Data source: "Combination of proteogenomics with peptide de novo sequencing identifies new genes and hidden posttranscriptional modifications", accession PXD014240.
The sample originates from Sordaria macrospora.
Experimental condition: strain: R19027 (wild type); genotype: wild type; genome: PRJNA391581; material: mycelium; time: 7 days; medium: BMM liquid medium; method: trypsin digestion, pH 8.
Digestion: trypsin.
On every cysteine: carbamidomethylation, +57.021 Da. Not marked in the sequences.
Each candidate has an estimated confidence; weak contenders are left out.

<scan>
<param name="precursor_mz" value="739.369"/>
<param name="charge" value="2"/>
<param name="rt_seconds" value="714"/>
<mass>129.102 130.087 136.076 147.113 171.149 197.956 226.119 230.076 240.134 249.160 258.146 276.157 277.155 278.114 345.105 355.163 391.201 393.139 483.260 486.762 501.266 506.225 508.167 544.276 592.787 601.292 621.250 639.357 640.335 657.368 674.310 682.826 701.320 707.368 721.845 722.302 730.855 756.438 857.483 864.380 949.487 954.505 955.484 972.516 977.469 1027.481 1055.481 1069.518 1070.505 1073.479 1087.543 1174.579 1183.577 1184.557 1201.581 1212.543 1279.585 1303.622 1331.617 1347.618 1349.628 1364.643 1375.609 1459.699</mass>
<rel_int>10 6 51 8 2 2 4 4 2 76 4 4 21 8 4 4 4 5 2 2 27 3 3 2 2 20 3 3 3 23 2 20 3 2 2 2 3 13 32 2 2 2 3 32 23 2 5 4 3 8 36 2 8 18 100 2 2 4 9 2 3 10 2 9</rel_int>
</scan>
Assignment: LYNDDTVRPQEK - almost certain
Mods: none; Elemental formula: C63H100N18O23; Cleavages seen: 10 of 11; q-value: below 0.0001; Protein match: Glycosyltransferase family 28 N-terminal domain-containing protein (SMACR_05173, A0A8S8ZVY4); Residues: 834-845; Taxon: Sordaria macrospora; Measured neutral mass: 1476.723 Da; Residues whose order the peaks leave open: P9-Q10
Peaks accounted for: y10 1201.58 | a2 249.16 | imm(Y) 136.08 | y9 1087.54 | y8 972.52 | y7 857.48 | y4 501.27 | b8 977.47 | y5 657.37 | b2 277.16 | y11(2+) 682.83 | y10(2+) 601.29 | b10-18 1184.56 | y6 756.44 | y11 1364.64 | y1-18 129.10 | b11 1331.62 | y1 147.11 | int YN 278.11 | y10-18 1183.58 | y1-17 130.09 | int YND 393.14 | int ND 230.08 | int PQE 355.16 | y2-18 258.15 | int NDD 345.11 | b3 391.20 | y2 276.16 | int PQ 226.12 | a11 1303.62 | y9-18 1069.52 | y8-17 955.48 | y5-17 640.34 | y9-17 1070.51 | parent-17(2+) 730.86 | b4 506.23 | b5 621.25 | y5-18 639.36 | int YNDD 508.17 | y11-17 1347.62 | b10-18(2+) 592.79 | y4-18 483.26 | y9(2+) 544.28 | y11-17(2+) 674.31 | y8-18 954.51 | y8(2+) 486.76 | b6 722.30